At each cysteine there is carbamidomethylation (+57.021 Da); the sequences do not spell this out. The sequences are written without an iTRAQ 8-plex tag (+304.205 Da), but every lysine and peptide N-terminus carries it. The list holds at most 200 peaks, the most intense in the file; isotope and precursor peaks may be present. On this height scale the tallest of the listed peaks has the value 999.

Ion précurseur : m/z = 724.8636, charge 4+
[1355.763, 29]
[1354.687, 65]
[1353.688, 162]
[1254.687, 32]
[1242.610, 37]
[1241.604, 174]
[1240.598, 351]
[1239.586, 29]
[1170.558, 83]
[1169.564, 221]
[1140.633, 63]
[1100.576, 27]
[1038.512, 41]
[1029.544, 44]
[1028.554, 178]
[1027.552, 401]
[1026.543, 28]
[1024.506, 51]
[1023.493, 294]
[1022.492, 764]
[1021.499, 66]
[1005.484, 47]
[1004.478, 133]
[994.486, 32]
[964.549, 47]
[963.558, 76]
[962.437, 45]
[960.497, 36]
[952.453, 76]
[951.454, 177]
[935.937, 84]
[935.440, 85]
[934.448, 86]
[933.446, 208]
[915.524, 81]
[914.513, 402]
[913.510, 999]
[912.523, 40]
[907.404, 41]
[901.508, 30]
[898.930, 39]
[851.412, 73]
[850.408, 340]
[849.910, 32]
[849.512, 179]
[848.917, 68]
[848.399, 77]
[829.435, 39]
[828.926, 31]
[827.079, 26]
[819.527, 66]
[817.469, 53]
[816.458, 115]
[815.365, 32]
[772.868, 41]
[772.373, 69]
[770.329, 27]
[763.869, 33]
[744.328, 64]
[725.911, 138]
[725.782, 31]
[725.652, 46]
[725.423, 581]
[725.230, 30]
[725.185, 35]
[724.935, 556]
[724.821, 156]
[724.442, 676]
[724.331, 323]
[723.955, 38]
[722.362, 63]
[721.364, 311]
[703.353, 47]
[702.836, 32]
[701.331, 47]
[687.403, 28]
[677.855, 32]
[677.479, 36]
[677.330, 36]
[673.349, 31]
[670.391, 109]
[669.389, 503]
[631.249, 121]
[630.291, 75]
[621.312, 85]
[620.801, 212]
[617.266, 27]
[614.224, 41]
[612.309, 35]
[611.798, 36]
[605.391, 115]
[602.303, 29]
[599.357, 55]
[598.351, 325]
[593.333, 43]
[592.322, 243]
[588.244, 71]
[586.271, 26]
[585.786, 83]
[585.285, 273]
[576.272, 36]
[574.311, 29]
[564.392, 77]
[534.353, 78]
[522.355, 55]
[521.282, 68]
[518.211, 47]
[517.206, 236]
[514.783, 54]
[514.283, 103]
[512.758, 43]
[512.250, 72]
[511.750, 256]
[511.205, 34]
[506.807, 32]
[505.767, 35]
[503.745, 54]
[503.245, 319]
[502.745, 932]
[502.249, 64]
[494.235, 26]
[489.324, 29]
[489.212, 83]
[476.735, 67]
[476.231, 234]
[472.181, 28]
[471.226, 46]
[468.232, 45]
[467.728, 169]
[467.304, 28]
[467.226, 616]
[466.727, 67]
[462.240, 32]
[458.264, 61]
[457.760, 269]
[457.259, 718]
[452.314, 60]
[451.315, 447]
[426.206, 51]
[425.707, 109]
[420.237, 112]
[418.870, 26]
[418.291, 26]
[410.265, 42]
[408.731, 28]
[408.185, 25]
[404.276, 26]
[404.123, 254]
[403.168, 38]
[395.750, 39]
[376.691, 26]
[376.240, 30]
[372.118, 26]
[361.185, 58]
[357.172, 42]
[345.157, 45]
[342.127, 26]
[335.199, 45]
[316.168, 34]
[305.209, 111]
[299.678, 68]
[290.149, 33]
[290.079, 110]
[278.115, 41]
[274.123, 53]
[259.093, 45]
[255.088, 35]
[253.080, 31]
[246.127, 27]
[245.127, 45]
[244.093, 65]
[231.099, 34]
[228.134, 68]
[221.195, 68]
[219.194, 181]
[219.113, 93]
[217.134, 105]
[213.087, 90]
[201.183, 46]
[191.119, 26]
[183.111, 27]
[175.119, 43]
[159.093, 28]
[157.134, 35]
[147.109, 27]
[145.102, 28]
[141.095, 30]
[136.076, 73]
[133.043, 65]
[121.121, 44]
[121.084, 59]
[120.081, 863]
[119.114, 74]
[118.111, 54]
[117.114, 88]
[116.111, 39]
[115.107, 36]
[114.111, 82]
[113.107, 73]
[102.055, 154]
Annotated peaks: y1 +K 451.315; y2 +M[Oxidation] 598.351; y2 2+ 299.678; y3 +A 669.389; y3 2+ 335.199; y4 +F 816.458; y4 2+ 408.731; y5 +P 913.510; y5 2+ 457.259; y6 +N 1027.552; y6 2+ 514.283; y7 +I 1140.633; y8 +N 1254.687; y10 2+ +CE 772.373; y11 2+ +I 828.926; b1 +N[Deamidated] 420.237; b2 +T 521.282; b3 +A 592.322; b4 +E 721.364; b5 +E 850.408; b6 +T 951.454; b7 +A 1022.492; b8 +F 1169.564; b9 +A 1240.598; b10 +I 1353.688; y2-CH4SO 534.353; y3-CH4SO 605.391; y5-CH4SO 849.512; y6-CH4SO 963.558; y6-NH3 2+ 505.767; y10-NH3 2+ 763.869; b3-H2O 574.311; b4-H2O 703.353; b6-H2O 933.446; b7-H2O 1004.478; internal-AF-CO 191.119; internal-ET-H2O 213.087; internal-PF-CO 217.134; internal-AF 219.113; internal-NI 228.134; internal-ET 231.099; internal-EN 244.093; internal-PF 245.127; internal-IC-CO 246.127; internal-EE 259.093; internal-IC 274.123; internal-CE 290.079; internal-AFA 290.149; internal-AIC 345.157; internal-CEN 404.123; internal-ICEN 517.206; immonium E 102.055; immonium C(cam) 133.043; tag ion 305.209; tag reporter 113.107; tag reporter 114.111; tag reporter 115.107; tag reporter 116.111; tag reporter 117.114; tag reporter 118.111; tag reporter 119.114; tag reporter 121.121; y1 13C 452.314; y5 2+ 13C 457.760; y5 2+ 13C2 458.264; y6 2+ 13C 514.783; internal-ICEN 13C 518.211; y2 13C 599.357; y3 13C 670.391; b4 13C 722.362; y10 2+ 13C 772.868; y11 2+ 13C 829.435; b5 13C 851.412; y5 13C 914.513; y5 13C2 915.524; b6-H2O 13C 934.448; b6 13C 952.453; b7-H2O 13C 1005.484; b7 13C 1023.493; y6 13C 1028.554; b8 13C 1170.558; b9 13C 1241.604; b9 13C2 1242.610; b10 13C 1354.687
Assignment: N[Deamidated]TAEETAFAICENINPFAM[Oxidation]K
Certainty: 99%
Mods: deamidation on N1 and oxidation on M19; Chemical formula: C112[13C]14H198N30[15N]2O41S2; Bond coverage: 18 of 19; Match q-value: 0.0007; From protein: ABC transporter domain-containing protein (PHATRDRAFT_27838, B7G0T6); Protein positions: 92-111; Species: Phaeodactylum tricornutum; Measured neutral mass: 2895.425 Da

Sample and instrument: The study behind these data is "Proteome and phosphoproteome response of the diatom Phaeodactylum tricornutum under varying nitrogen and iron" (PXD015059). Origin (species): Phaeodactylum tricornutum. Conditions of this sample: material: cells. Digest: trypsin. Instrument of acquisition: LTQ Orbitrap Velos.